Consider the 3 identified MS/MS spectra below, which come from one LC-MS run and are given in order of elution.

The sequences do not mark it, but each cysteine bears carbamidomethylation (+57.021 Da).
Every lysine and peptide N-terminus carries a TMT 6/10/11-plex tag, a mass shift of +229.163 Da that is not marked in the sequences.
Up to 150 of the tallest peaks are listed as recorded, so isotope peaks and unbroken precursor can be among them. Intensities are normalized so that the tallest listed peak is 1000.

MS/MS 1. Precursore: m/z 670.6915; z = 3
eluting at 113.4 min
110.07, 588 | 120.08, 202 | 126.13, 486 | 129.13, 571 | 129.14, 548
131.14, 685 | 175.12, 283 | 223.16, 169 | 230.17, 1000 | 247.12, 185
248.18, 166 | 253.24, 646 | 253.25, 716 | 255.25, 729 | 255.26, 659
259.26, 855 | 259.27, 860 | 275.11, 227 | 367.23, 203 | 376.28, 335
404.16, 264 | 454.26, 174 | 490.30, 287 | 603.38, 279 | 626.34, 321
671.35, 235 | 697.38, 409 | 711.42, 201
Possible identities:
- HSATAVMDDLHITLTR, probability 90%
Chemical formula: C83[13C]4H145N24[15N]O27S; Theoretical neutral mass: 2009.0567 Da; Precursor error: -2.0 ppm; Matched intensity: 47%; Neutral mass: 2009.053 Da
Fragment ions:
110.07: immonium H
126.13: tag reporter
129.13: tag reporter
129.14: tag reporter
131.14: tag reporter
175.12: y1
230.17: intact tag
367.23: b1
454.26: b2
490.30: y4
603.38: y5
626.34: b4
697.38: b5

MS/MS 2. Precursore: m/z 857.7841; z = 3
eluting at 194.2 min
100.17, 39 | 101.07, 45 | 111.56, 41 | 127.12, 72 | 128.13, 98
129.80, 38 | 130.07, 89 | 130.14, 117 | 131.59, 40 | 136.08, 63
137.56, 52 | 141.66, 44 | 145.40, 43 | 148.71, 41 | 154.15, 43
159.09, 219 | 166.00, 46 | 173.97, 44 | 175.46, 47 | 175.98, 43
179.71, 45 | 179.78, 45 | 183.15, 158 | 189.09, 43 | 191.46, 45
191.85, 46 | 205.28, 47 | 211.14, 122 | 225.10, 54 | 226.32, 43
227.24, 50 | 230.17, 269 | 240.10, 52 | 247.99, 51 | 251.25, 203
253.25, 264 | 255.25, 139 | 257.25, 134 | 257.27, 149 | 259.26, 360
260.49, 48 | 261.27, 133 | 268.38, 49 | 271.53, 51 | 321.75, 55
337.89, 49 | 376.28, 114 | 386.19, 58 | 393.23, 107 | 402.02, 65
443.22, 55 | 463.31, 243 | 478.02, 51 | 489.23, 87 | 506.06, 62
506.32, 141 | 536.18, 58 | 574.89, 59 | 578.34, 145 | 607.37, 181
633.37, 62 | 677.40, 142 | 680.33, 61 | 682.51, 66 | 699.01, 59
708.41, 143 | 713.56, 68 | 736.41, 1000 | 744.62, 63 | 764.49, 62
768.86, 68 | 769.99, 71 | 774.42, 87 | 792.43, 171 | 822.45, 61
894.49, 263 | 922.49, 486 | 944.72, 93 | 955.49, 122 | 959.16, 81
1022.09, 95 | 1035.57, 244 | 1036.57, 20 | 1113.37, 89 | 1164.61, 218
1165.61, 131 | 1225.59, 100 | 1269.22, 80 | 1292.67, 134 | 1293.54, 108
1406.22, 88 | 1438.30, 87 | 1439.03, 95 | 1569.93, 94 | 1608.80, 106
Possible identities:
- YLTEWLEQNPLYDVDSK, probability 99%
Chemical formula: C113[13C]8H181N23[15N]2O36; Theoretical neutral mass: 2570.3310 Da; Precursor error: -0.2 ppm; Matched intensity: 49%; Neutral mass: 2570.330 Da
Fragment ions:
101.07: immonium Q
127.12: tag reporter
128.13: tag reporter
130.14: tag reporter
136.08: immonium Y
159.09: immonium W
230.17: intact tag
376.28: y1
393.23: b1
463.31: y2
489.23: int. PLYD
506.32: b2
578.34: y3
607.37: b3
677.40: y4
708.41: a4
736.41: b4
774.42: y5-H2O
792.43: y5
894.49: a5
922.49: b5
955.49: y6
1035.57: b6
1036.57: b6 M+1
1164.61: b7
1165.61: b7 M+1
1292.67: b8

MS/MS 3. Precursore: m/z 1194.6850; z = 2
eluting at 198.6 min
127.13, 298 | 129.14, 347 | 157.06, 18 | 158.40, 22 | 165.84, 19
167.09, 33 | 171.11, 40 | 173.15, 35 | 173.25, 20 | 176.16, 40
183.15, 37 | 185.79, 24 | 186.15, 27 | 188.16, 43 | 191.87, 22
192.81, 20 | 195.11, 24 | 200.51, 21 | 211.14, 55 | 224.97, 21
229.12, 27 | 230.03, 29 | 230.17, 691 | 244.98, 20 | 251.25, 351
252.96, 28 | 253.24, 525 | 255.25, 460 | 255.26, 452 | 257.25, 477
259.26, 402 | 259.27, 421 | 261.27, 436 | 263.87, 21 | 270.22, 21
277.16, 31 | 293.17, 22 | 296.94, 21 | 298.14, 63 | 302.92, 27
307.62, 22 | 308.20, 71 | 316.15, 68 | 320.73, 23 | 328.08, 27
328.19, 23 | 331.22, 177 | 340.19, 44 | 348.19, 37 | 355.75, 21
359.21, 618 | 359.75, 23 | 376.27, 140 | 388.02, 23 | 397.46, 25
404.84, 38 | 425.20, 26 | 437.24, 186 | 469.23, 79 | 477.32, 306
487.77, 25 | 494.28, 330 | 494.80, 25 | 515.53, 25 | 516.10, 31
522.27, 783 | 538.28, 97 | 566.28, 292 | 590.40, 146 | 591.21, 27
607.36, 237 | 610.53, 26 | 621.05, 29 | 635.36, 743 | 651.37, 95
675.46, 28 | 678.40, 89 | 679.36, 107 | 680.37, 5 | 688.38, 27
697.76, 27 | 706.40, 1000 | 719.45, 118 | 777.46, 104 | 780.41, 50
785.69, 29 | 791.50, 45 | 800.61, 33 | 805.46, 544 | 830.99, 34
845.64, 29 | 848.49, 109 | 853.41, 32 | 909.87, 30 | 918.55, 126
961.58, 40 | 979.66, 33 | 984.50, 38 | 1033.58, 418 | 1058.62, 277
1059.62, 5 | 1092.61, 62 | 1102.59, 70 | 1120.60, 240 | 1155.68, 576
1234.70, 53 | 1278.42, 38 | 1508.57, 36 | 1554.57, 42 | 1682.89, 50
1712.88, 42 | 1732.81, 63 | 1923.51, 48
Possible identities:
- EYIAVLDSLPPLEEITK, probability 99%
Chemical formula: C105[13C]8H184N20[15N]2O33; Theoretical neutral mass: 2387.3605 Da; Precursor error: -2.1 ppm; Matched intensity: 64%; Neutral mass: 2387.355 Da
Fragment ions:
127.13: tag reporter
129.14: tag reporter
171.11: int. AV
183.15: int. LP-CO
195.11: int. PP
211.14: int. LP
229.12: int. LD
230.17: intact tag
277.16: int. YI
298.14: int. LDS-H2O
308.20: int. LPP
316.15: int. LDS
328.19: int. VLD
331.22: a1
340.19: int. PLE
348.19: int. YIA
359.21: b1
376.27: y1
437.24: int. PPLE
469.23: int. PLEE
477.32: y2
494.28: a2
522.27: b2
566.28: int. PPLEE
590.40: y3
607.36: a3
635.36: b3
678.40: y10²⁺
679.36: int. PPLEEI
680.37: int. PPLEEI M+1
688.38: b4-H2O
706.40: b4
719.45: y4
777.46: a5
805.46: b5
848.49: y5
918.55: b6
961.58: y6
1033.58: b7
1058.62: y7
1059.62: y7 M+1
1092.61: a8
1102.59: b8-H2O
1120.60: b8
1155.68: y8

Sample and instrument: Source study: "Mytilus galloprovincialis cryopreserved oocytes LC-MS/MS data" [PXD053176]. The biological source of the sample is Mytilus galloprovincialis. Sample details: material: oocytes; multiplexed conditions: seawater control, DMSO 1.5 M, ethylene glycol 1.5 M, each cryoprotectant with flash freezing or monitored slow freezing; fraction: 5. The enzyme used for digestion was trypsin. Measured on LTQ Orbitrap Elite.